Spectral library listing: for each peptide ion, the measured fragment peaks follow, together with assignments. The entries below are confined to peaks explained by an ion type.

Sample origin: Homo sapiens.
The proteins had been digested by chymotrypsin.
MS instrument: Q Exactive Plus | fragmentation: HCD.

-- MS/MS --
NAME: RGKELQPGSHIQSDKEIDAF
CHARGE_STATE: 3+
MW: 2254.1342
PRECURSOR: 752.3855
m/z | intensidade | atribuição
----- | ----- | -----
110.071 | 17 | immonium H
120.081 | 33 | immonium F
159.076 | 18 | int DA-CO
166.086 | 68 | y1
187.071 | 31 | int DA
229.118 | 12 | int ID
237.123 | 42 | y2
352.150 | 9 | y3
536.786 | 19 | b10-H2O(2+)
545.791 | 100 | b10(2+)
584.352 | 9 | b5
602.332 | 68 | b11(2+)
651.822 | 11 | y11(2+)
666.362 | 44 | b12(2+)
709.880 | 10 | b13(2+)
712.410 | 65 | b6
746.380 | 34 | prec-H2O(3+)
767.390 | 48 | b14(2+)
772.372 | 13 | y14(2+)
831.436 | 26 | b15(2+)
831.938 | 30 | b15(2+) isotope
886.953 | 41 | b16-H2O(2+)
895.960 | 54 | b16(2+)
924.432 | 17 | y8
952.501 | 38 | b17(2+)
1010.017 | 26 | b18(2+)
1035.467 | 18 | y9-NH3
1045.536 | 17 | b19(2+)
1052.485 | 21 | y9
1090.581 | 12 | b10
1165.568 | 15 | y10
P(correct): 0.99

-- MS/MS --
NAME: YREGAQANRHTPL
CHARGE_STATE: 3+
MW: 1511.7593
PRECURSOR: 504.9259
m/z | intensidade | atribuição
----- | ----- | -----
101.071 | 4 | immonium Q
110.071 | 8 | immonium H
136.075 | 8 | immonium Y
199.107 | 3 | int TP
229.154 | 100 | y2
303.145 | 4 | b2-NH3
320.171 | 2 | b2
330.201 | 6 | y3
498.922 | 68 | prec-H2O(3+)
515.248 | 3 | b9-NH3(2+)
523.758 | 25 | b9(2+)
549.280 | 2 | a5
577.271 | 9 | b5
583.282 | 3 | b10-H2O(2+)
583.777 | 6 | b10-NH3(2+)
588.300 | 2 | y11-H2O(2+)
592.289 | 24 | b10(2+)
633.806 | 21 | b11-H2O(2+)
642.812 | 23 | b11(2+)
705.329 | 4 | b6
737.403 | 3 | y6
808.440 | 5 | y7
890.408 | 2 | b8
P(correct): 0.99

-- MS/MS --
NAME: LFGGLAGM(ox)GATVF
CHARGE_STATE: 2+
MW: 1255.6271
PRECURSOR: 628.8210
m/z | intensidade | atribuição
----- | ----- | -----
120.081 | 100 | immonium F
166.086 | 72 | y1
173.129 | 18 | int TV-CO
201.123 | 13 | int TV
205.064 | 4 | int GM(ox)
212.103 | 10 | int GAT-H2O
228.134 | 5 | int GGL
230.114 | 3 | int GAT
233.165 | 40 | a2
261.160 | 19 | b2
262.119 | 4 | int FGG
265.155 | 20 | y2
276.101 | 3 | int AGM(ox)
299.172 | 3 | int GGLA
318.182 | 4 | b3
333.121 | 3 | int AGM(ox)G
347.208 | 5 | a4
375.204 | 6 | b4
460.290 | 7 | a5
488.291 | 4 | b5
531.330 | 6 | a6
559.325 | 8 | b6
616.347 | 5 | b7
699.384 | 5 | b8-CH4SO
745.375 | 3 | b8-H2O
763.384 | 6 | b8
820.398 | 7 | b9
827.439 | 4 | b10-CH4SO
891.439 | 6 | b10
974.476 | 25 | b11-H2O
992.487 | 5 | b11
P(correct): 0.99